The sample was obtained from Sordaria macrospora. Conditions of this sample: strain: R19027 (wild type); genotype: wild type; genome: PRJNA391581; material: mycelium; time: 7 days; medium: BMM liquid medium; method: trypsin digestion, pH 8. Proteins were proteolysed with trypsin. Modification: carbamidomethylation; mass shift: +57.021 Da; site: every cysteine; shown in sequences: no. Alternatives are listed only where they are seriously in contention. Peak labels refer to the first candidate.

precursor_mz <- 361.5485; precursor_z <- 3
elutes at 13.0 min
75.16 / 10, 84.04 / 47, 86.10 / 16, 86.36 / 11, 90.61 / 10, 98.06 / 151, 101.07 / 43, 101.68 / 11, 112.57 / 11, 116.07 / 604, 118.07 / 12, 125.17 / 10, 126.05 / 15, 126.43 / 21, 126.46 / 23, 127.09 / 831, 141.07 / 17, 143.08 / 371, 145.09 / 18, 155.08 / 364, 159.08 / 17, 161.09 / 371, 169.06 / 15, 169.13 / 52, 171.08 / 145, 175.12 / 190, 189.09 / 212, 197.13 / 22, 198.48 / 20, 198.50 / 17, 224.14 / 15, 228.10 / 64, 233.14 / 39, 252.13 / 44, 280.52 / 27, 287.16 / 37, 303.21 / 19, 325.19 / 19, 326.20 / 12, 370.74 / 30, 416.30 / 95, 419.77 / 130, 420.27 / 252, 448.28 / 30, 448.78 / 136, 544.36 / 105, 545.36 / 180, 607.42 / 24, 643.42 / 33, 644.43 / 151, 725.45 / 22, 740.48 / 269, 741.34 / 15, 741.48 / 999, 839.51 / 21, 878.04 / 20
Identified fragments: [(175.12, "y1 +R"), (303.21, "y2 +K"), (416.30, "y3 +L"), (544.36, "y4 +Q"), (643.42, "y5 +V"), (740.48, "y6 +P"), (370.74, "y6++"), (189.09, "b2 +ST"), (171.08, "b2-H2O"), (228.10, "b3-H2O"), (161.09, "a2"), (252.13, "GPP internal"), (325.19, "PVQ internal"), (84.04, "immonium Q-NH3"), (86.10, "immonium L/I"), (101.07, "immonium Q")]
Sequences that fit: {"STGPPVQLKR": 0.99}
Calculated mass: 1081.6244 Da
Intensity explained: 26%
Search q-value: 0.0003
From protein: Protein transport protein SEC31 (SMACR_06728, A0A8S8ZL78)
Taxon: Sordaria macrospora
Neutral mass: 1081.624 Da
Residues the ladder does not order: S1-T2, G3-P4